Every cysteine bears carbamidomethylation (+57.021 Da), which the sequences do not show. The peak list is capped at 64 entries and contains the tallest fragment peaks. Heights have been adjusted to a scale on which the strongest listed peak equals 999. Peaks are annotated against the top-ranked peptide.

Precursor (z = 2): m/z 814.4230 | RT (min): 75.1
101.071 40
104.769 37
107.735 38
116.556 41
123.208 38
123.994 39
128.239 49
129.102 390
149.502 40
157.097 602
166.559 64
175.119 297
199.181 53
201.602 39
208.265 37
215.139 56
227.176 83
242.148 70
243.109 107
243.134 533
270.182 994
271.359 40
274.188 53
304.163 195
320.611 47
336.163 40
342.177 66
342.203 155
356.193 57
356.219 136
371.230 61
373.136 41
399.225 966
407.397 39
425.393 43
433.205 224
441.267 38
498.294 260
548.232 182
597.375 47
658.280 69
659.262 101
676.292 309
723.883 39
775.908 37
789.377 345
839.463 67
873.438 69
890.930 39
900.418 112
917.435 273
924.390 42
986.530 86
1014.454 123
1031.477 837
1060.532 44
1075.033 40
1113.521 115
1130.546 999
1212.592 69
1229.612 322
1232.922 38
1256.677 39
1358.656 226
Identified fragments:
101.071: Q immonium
129.102: a1
157.097: b1
175.119: y1
215.139: int. LE-CO
242.148: int. QI
243.109: int. NQ
243.134: int. LE
270.182: b2
304.163: y2
342.177: int. VNQ
342.203: int. LEV
356.193: int. NQI
371.230: a3
373.136: int. QDE
399.225: b3
433.205: y3
498.294: b4
548.232: y4
658.280: y5-H2O
659.262: y5-NH3
676.292: y5
789.377: y6
839.463: b7
917.435: y7
1014.454: y8-NH3
1031.477: y8
1113.521: y9-NH3
1130.546: y9
1212.592: y10-NH3
1229.612: y10
1358.656: y11
Best hit: [+43.0058]-ILEVVNQIQDEER (high, 99%)
Formula: C68H114N20O26; Explained intensity: 85%; Taxon: Homo sapiens; Neutral mass: 1626.831 Da

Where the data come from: The origin of the sample is Homo sapiens. Sample conditions: clinical group: histologically normal; time: adult; material: kidney; extract: basic reversed-phase peptide fractionation; method: basic reversed-phase fractionation, LTQ Orbitrap Velos; fraction: 22. Digested with trypsin. For these spectra the fragmentation method was HCD.